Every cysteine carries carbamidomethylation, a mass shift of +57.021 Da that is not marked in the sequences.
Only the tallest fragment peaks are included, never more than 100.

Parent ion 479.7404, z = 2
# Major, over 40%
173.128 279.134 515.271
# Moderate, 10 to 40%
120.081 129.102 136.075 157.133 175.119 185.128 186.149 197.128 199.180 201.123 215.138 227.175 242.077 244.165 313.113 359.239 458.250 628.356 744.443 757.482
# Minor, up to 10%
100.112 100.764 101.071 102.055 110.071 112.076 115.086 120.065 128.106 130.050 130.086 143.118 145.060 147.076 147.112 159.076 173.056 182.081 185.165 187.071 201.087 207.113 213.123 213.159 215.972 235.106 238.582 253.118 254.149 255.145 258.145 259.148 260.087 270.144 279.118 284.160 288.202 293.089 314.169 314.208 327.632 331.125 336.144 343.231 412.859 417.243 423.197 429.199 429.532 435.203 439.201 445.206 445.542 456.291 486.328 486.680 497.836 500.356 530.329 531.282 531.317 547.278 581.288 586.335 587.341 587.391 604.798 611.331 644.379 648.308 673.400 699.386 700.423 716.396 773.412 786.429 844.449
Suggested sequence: DGSAIGPWR, 0.99
Modifications: none
Formula: C42H63N13O13
Precursor mass error: -0.6 ppm
Backbone bonds with an ion: 6 of 8
Species: Mycobacterium tuberculosis
Measured neutral mass: 957.466 Da
Order not shown by the fragments: D1-G2, P7-W8
Fragment matches: {"a(2)": 145.060, "b(2)": 173.056, "y(1)": 175.119, "b(3)-H2O": 242.077, "b(3)": 260.087, "b(4)-H2O": 313.113, "b(4)": 331.125, "y(3)": 458.250, "y(4)": 515.271, "y(5)-NH3": 611.331, "y(5)": 628.356, "y(6)": 699.386, "y(7)": 786.429}

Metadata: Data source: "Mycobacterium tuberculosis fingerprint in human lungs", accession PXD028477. The study covers Homo sapiens and Mycobacterium tuberculosis H37Rv. Experimental condition: material: exhaled breath condensate; extract: total protein, trypsin digest. The peptides come from proteins digested with trypsin. Tandem mass spectra were obtained on Q Exactive HF-X.